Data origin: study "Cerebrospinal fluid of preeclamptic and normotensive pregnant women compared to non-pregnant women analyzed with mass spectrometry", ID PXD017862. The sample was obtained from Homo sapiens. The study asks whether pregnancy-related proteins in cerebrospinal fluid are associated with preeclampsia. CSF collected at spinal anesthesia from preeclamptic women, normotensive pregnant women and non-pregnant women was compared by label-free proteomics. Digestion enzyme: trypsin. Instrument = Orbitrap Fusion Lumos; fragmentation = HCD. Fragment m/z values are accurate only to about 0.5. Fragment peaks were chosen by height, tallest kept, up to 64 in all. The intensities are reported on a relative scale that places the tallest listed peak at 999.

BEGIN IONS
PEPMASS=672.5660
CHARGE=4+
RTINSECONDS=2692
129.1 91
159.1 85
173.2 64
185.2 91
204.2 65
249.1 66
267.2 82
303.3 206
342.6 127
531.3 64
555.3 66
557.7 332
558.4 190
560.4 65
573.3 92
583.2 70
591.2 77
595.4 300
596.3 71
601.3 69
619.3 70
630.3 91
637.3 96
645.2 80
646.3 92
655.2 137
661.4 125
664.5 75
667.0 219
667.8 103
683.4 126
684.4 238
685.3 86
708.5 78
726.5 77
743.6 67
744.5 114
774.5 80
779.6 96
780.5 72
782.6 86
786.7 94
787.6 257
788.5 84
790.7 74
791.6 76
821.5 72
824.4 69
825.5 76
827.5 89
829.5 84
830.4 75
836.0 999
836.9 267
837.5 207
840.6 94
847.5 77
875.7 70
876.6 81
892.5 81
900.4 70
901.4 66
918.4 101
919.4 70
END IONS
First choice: GTLQC[Carbamidomethyl]EASAVPSAEFQ[Deamidated]WYKDDKR
Estimated probability: 90%
Modifications: carbamidomethylation on C5 and deamidation on Q16
Formula: C117H175N31O40S
Calculated mass: 2686.2333 Da
Matched intensity: 35%
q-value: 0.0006
Taxon: Homo sapiens
Measured neutral mass: 2686.235 Da
Order not fixed by the main ion series: G1-C5, E6-S8, E14-W17, K22-R23
Peak labels:
303.3	y2
267.2	y4(2+)
661.4	y5
824.4	y6
708.5	y10(2+)
787.6	y12(2+)
836.0	y13(2+)
560.4	b5
847.5	b8
918.4	b9
601.3	b12(2+)
876.6	y14-H2O(2+)
900.4	b9-H2O
557.7	b11(2+) or y13(3+)
919.4	b9+i